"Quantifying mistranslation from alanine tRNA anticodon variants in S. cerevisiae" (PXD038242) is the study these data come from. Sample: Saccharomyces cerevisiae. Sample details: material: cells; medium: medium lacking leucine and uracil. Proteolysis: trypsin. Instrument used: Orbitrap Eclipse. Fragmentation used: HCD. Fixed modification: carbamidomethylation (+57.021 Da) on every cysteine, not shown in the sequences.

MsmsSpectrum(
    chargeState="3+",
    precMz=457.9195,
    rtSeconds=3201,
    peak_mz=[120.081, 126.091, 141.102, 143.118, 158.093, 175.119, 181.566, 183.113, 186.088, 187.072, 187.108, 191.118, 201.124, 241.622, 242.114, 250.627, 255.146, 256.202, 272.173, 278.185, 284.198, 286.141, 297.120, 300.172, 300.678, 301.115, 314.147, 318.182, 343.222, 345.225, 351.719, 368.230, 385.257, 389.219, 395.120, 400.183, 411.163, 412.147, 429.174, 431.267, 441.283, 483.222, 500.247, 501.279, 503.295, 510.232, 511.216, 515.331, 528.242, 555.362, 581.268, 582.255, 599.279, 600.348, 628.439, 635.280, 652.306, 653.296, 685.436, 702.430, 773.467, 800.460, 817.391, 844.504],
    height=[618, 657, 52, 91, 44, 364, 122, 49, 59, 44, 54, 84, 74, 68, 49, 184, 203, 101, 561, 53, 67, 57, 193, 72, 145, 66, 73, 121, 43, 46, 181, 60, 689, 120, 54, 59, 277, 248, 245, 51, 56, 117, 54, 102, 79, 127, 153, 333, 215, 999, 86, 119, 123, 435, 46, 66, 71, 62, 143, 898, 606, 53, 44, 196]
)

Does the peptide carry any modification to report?
Yes, it bears acetylation on K9.

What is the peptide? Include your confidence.
QGQDVAAFK[Acetyl]LPR (0.99)

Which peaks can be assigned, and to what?
175.12 = y1 +R; 272.17 = y2 +P; 385.26 = y3 +L; 555.36 = y4 +K[Acetyl]; 278.19 = y4^2; 702.43 = y5 +F; 351.72 = y5^2; 773.47 = y6 +A; 844.50 = y7 +A; 186.09 = b2 +QG; 314.15 = b3 +Q; 429.17 = b4 +D; 528.24 = b5 +V; 599.28 = b6 +A; 817.39 = b8 +AF; 255.15 = y2-NH3; 368.23 = y3-NH3; 297.12 = b3-NH3; 411.16 = b4-H2O; 412.15 = b4-NH3; 510.23 = b5-H2O; 511.22 = b5-NH3; 581.27 = b6-H2O; 582.26 = b6-NH3; 652.31 = b7-H2O; 653.30 = b7-NH3; 158.09 = a2; 500.25 = a5; 256.20 = internal K[Acetyl]L-CO; 284.20 = internal K[Acetyl]L; 286.14 = internal DVA; 301.12 = internal GQD; 318.18 = internal FK[Acetyl]; 389.22 = internal AFK[Acetyl]; 400.18 = internal GQDV; 431.27 = internal FK[Acetyl]L; 120.08 = imm F; 126.09 = imm K(ac)-NH3; 143.12 = imm K(ac)

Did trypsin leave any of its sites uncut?
No missed sites.

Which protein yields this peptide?
eIF-2-alpha kinase activator GCN1 (GCN1, P33892), residues 2195 to 2206.

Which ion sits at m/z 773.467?
You are looking at y6 at m/z 773.467, which corresponds to the last 6 residues (AFKLPR), charge 1+.